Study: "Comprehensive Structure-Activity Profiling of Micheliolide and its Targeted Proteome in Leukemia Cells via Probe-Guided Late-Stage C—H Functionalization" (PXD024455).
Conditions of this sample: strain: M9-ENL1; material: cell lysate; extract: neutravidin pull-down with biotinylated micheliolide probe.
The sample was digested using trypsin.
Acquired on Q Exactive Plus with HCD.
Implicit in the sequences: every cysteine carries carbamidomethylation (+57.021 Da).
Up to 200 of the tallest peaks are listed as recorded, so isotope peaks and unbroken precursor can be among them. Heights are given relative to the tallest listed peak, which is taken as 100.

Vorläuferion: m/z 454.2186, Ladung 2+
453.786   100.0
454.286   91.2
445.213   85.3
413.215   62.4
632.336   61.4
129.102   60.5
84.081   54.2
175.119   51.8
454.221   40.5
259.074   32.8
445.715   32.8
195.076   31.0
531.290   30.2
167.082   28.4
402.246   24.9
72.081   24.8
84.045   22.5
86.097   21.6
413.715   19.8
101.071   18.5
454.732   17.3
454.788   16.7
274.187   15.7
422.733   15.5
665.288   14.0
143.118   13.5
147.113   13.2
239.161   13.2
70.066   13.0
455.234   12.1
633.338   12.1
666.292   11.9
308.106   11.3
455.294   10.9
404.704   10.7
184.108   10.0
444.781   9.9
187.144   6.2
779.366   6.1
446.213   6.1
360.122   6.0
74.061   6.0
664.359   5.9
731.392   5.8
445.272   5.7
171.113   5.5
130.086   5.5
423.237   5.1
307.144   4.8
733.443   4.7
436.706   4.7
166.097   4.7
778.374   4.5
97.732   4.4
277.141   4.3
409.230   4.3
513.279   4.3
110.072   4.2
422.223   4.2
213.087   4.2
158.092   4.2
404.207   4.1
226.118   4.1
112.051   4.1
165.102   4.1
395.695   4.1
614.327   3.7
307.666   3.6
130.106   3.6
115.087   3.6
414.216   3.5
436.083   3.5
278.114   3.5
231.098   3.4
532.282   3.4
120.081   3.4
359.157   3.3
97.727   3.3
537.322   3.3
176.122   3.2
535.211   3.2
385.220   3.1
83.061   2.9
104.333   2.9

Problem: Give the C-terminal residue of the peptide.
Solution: Residue: arginine (R).

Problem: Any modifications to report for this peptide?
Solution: Yes: oxidation on M2.

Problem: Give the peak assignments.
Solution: y1 at 175.119; y2 at 274.187; y3 at 402.246; y4 at 531.290; y5 at 632.336; y6 at 779.366; y1-NH3 at 158.092; y3-NH3 at 385.220; y4-H2O at 513.279; y5-H2O at 614.327; y5-H2O²⁺ at 307.666; b2-NH3 at 259.074; b3-NH3 at 360.122; a1 at 101.071; parent-CH4SO²⁺ at 422.223; parent-H2O²⁺ at 445.213; parent²⁺ at 454.221; TE-H2O internal at 213.087; TE internal at 231.098; TEQ internal at 359.157; immonium V at 72.081; immonium T at 74.061; immonium E-H2O at 84.045; y1+i at 176.122; parent-H2O²⁺+i at 445.715; parent-H2O²⁺+2i at 446.213; y5+i at 633.338

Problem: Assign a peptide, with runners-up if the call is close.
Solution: QM[Oxidation]TEQVR
ID confidence: 0.99
Other candidates: none

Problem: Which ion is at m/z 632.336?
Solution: Ion y5 is the peak at m/z 632.336: the last 5 residues (TEQVR), charge 1+.

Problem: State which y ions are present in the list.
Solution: y1, y2, y3, y4, y5 and y6.

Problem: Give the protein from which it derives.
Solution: Nuclear pore complex protein Nup85 (NUP85, Q9BW27), residues 461 to 467.

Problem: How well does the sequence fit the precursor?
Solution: A theoretical m/z of 454.2187 puts the error at -0.3 ppm.